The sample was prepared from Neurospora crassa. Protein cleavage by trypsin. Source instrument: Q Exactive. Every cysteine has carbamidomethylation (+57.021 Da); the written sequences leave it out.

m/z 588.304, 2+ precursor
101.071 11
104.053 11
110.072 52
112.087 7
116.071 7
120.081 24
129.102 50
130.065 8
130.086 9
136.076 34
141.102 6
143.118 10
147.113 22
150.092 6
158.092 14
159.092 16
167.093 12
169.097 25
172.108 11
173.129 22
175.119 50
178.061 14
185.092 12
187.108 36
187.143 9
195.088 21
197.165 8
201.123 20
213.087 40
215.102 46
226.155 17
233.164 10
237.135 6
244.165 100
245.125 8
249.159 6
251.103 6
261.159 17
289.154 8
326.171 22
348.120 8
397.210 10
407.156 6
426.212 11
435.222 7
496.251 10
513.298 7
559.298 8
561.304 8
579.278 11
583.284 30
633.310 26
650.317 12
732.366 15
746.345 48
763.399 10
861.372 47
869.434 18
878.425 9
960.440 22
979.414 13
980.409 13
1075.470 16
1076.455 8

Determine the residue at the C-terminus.
K, lysine.

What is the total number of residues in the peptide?
Residue count: 11.

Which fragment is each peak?
147.113 y1, 244.165 y2, 579.278 y5, 650.317 y6, 763.399 y7, 878.425 y8, 201.123 b2, 129.102 y1-H2O, 130.086 y1-NH3, 226.155 y2-H2O, 173.129 a2, 326.171 PDL internal, 397.210 PDLA internal, 407.156 AGYD internal, 136.076 imm. Y

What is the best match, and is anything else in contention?
ISPDLAGYDPK (confidence 0.99)

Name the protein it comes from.
Phosphatidylethanolamine N-methyltransferase (chol-1, Q7SAJ6), residues 680 to 690.

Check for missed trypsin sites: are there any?
Missed sites: 0.